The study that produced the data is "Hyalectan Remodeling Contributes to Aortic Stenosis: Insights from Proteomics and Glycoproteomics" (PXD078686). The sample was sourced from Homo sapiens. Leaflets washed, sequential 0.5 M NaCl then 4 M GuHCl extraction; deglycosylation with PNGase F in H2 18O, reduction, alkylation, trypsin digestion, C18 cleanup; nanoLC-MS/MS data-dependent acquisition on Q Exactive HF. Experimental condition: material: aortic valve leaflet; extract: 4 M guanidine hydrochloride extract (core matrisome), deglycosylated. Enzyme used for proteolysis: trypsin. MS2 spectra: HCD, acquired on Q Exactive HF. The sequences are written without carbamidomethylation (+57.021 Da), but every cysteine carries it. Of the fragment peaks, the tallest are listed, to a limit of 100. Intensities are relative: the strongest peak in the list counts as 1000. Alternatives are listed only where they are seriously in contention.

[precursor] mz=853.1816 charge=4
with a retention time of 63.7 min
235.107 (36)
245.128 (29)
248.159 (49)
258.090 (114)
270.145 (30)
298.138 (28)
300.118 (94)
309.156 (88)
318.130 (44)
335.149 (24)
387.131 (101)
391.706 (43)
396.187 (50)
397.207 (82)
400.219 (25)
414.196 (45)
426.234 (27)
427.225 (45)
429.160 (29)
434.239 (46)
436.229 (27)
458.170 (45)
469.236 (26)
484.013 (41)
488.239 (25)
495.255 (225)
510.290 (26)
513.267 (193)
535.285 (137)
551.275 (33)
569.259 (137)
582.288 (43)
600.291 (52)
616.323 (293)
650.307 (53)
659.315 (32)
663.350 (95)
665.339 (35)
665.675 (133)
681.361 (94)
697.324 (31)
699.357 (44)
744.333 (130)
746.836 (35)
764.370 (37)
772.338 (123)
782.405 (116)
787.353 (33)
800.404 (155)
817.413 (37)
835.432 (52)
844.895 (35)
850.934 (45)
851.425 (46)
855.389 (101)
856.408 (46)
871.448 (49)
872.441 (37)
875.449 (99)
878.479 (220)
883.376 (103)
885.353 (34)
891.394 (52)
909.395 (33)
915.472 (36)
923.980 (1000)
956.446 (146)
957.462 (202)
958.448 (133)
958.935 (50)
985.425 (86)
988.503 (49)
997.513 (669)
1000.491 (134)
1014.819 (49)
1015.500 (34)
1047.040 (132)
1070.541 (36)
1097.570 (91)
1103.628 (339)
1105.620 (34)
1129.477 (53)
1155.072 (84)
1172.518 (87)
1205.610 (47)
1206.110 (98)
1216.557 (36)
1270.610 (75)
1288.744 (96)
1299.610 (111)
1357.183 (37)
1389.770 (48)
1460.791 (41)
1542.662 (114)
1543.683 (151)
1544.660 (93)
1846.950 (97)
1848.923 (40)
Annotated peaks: y2 = 248.159, y3 = 434.239, y4 = 535.285, y7 = 878.479, y9 = 1103.628, y11 = 1288.744, y12 = 1389.770, y15++ = 875.449, y16 = 1846.950, y16++ = 923.980, y16+++ = 616.323, y17++ = 997.513, y17+++ = 665.339, y18++ = 1047.040, y19++ = 1097.570, y20++ = 1155.072, y21++ = 1205.610, b4 = 414.196, b5 = 513.267, b6 = 600.291, b7 = 699.357, b8 = 800.404, b9 = 871.448, b10 = 1000.491, b12 = 1216.557, y16-NH3++ = 915.472, y17-H2O++ = 988.503, b4-H2O = 396.187, b5-H2O = 495.255, b6-H2O = 582.288, b7-H2O = 681.361, b8-H2O = 782.405, b13-H2O = 1299.610, internal-FP = 245.128, internal-PC = 258.090, internal-TDT-H2O = 300.118, internal-TDT = 318.130, internal-PCE = 387.131, internal-PQTV = 426.234, internal-PCEA = 458.170, y21++ M+1 = 1206.110
ID: SPQTVSVTAETDTVFPCEATGKPKPFVTWTK
Confidence: near certain, 98%
Mods: only the fixed ones
Calculated monoisotopic mass: 3408.6912 Da
Bonds covered: 20 of 30
Organism: Homo sapiens
Precursor neutral mass: 3408.697 Da
Residues the ladder does not order: S1-T4, C17-A19, G21-K22, P23-K24, P25-V27, T30-K31